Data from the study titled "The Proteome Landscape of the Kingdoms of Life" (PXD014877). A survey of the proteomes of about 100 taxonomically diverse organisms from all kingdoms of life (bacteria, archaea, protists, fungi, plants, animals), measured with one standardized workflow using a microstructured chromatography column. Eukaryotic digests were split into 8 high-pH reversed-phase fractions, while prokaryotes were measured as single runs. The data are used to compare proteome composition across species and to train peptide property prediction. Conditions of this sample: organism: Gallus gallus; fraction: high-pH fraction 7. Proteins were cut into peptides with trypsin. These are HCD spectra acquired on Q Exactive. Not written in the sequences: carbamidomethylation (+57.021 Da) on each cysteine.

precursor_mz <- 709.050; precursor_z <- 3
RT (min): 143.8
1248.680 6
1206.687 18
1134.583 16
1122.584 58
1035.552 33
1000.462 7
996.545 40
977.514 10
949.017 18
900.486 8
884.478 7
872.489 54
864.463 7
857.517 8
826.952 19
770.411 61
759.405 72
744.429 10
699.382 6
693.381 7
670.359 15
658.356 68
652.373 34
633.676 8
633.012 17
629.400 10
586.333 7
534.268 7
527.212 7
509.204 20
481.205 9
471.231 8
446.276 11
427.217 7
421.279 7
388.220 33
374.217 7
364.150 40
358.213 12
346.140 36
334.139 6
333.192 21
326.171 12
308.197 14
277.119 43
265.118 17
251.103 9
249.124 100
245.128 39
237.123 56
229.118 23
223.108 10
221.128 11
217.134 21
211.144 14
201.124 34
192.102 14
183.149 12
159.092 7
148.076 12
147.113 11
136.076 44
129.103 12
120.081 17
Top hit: VEPFLPGHYEVLDLKPSGK (99%)
Molecular formula: C100H153N23O28
Calculated mass: 2124.1255 Da
Matched intensity: 27%
From protein: Asparagine synthetase [glutamine-hydrolyzing] (ASNS, Q5ZJU3)
Location: 177-195
Residues whose order the peaks leave open: V1-E2, P6-G7, Y9-V11, L14-K15, P16-G18
Fragment matches:
y14++	770.411
Imm-Y	136.076
a2	201.124
y4	388.220
b2	229.118
y15++	826.952
y17++	949.017
y17+++	633.012
Imm-F	120.081
int(PFL)	358.213
b3	326.171
y1-H2O	129.103
y1	147.113
y6	629.400
y7	744.429
y16++	900.486
y8	857.517
b5	586.333
y12++	693.381
y11	1248.680